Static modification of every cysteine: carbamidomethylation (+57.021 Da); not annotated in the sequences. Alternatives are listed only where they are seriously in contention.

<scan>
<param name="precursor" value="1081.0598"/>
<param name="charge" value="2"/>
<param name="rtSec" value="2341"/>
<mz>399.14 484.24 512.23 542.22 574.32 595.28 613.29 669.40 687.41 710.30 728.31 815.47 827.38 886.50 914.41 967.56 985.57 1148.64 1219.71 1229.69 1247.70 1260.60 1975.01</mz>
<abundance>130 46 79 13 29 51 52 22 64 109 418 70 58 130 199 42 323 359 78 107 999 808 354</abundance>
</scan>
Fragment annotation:
ion	m/z
y9	914.41
b6	574.32
b7 +I	687.41
b8 +Q	815.47
b9 +A	886.50
b10 +V	985.57
b11 +Y	1148.64
b12 +V	1247.70
b19	1975.01
y6-H2O	613.29
y7-H2O	728.31
b7-H2O	669.40
b10-H2O	967.56
b12-H2O	1229.69
a12	1219.71
Hits:
  KGSITSIQAVYVPADDLTDPA, probability 90%
PTMs: none | Monoisotopic mass: 2160.0950 Da | Cleavages seen: 8 of 20 | Taxon: Arabidopsis thaliana | Order not fixed by the main ion series: K1-S6, P13-D19, P20-A21

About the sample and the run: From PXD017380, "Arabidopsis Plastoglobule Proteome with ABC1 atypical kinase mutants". The sample is from Arabidopsis thaliana. Peptides were generated by digestion with trypsin. For these measurements the instrument was Q Exactive.